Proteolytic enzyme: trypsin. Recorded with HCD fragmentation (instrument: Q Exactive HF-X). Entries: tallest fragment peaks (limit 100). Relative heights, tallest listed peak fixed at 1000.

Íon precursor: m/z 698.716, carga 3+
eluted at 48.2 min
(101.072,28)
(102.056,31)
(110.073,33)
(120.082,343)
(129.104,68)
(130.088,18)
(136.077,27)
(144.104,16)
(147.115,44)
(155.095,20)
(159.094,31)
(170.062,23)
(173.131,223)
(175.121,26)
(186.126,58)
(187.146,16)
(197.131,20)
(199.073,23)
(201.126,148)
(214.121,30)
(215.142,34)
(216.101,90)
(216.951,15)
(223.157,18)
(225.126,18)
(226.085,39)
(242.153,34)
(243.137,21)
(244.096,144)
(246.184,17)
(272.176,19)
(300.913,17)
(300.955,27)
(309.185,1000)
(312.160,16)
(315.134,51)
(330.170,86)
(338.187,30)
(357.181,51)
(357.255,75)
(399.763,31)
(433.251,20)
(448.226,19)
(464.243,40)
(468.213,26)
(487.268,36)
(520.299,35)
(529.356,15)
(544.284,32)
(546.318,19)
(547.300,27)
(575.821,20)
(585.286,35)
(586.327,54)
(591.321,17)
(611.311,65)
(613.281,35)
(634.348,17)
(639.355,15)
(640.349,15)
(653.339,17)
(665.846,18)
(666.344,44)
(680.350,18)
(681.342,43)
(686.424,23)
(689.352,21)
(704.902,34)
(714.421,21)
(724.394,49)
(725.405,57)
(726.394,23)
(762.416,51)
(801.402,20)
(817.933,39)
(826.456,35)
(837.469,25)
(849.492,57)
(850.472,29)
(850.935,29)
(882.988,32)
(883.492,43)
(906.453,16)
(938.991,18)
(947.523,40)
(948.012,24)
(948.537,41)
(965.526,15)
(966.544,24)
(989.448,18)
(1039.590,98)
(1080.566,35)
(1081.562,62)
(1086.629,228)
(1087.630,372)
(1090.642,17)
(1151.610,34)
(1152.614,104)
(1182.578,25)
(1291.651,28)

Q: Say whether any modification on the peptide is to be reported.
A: Modifications to report: none.

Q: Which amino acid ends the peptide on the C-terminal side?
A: Lysine, symbol K.

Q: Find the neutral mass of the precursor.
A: Take the m/z, subtract 1.00728, multiply what remains by 3, and you get 2093.126 Da.

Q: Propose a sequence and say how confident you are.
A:
#1 SLELQDLQQPEVKPNEVK, probability 99%

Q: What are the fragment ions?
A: a2 = 173.131; b2 = 201.126; b10 = 1152.614; y9 = 1039.590; b3 = 330.170; y1-H2O = 129.104; y5 = 586.327; y13++ = 762.416; y1 = 147.115; y15++ 13C = 883.492; y14-NH3++ = 817.933; y9++ = 520.299; y12++ = 704.902; y15++ = 882.988; E immonium = 102.056; Q immonium = 101.072; y6 = 714.421; y10-NH3++ = 575.821; y16-NH3++ = 938.991; y1-NH3 = 130.088; y2 = 246.184; b3-H2O = 312.160; y11-H2O++ = 639.355
Likely also present: NEADQLIFSTEK (2+, m/z 697.85): b2 = 244.096; b3 = 315.134; y4 = 464.243; y5 = 611.311; y6 = 724.394; y9 = 1080.566; y10 = 1151.610